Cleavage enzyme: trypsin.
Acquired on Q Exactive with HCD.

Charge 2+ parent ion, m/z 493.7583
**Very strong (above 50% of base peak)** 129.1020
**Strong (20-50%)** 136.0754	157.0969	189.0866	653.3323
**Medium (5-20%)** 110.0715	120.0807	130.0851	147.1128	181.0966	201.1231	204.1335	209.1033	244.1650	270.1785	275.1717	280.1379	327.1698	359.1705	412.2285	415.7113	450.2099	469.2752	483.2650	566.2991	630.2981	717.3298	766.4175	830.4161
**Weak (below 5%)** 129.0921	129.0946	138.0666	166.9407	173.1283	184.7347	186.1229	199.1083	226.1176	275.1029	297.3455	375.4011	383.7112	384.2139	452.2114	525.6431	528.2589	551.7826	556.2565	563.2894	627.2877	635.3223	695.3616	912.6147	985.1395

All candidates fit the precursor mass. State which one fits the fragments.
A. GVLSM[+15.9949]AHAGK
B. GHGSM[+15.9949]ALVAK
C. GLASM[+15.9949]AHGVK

A, sequence GVLSM[+15.9949]AHAGK. Matched fragment ions of the b and y series: 12 for A, 1 for B and 1 for C.

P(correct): 0.99
Fragment ions:
147.11	y1
204.13	y2
275.17	y3
412.23	y4
483.27	y5
630.30	y6
717.33	y7
359.17	y7 2+
830.42	y8
415.71	y8 2+
157.10	b2
270.18	b3
130.09	y1-NH3
186.12	y2-H2O
566.30	y6-CH4SO
653.33	y7-CH4SO
327.17	y7-CH4SO 2+
766.42	y8-CH4SO
383.71	y8-CH4SO 2+
129.10	a2
173.13	internal LS-CO
201.12	internal LS
209.10	internal AH
280.14	internal AHA
110.07	imm H